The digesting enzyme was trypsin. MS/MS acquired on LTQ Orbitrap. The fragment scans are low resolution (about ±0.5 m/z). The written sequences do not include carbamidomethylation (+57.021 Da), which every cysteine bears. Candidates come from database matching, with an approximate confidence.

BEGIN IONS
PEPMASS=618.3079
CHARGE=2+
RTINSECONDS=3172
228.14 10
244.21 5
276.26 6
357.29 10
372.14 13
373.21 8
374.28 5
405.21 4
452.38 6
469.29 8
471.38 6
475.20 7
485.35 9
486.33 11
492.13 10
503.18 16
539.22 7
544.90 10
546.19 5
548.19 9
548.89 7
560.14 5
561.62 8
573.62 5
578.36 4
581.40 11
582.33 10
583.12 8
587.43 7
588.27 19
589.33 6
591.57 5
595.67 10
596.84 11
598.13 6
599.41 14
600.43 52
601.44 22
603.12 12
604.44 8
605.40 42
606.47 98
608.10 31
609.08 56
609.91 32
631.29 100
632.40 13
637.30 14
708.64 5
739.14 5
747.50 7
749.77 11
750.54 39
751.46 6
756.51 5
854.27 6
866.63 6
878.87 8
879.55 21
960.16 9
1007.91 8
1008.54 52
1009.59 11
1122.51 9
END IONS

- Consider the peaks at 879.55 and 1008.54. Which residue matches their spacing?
  The step is 128.99; glutamate (E) has residue mass 129.04 and matches it.

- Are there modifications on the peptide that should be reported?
  Yes, it has a heavy SILAC label on K10.

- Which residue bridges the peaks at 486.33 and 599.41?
  With a residue mass of 113.08, leucine or isoleucine (L/I) matches the gap of 113.08.

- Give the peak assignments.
  y5 = 637.30, y6 +L = 750.54, y7 +E = 879.55, y8 +E = 1008.54, y9 +N = 1122.51, b2 +IN = 228.14, b3 +E = 357.29, b4 +E = 486.33, b5 +L = 599.41, b4-NH3 = 469.29, b5-H2O = 581.40, precursor-H2O^2+ = 609.08, y6 iso1 = 751.46, y8 iso1 = 1009.59

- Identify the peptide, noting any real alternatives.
  INEELPEEEK(+6.02) (prob. 0.99)

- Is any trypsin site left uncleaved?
  Count: 0.

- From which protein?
  DNA replication licensing factor MCM3 (MCM3, P24279), residues 933 to 942.

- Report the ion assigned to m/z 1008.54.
  That peak, m/z 1008.54, is y8: the last 8 residues (EELPEEEK), charge 1+.

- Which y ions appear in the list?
  y5, y6, y7, y8 and y9.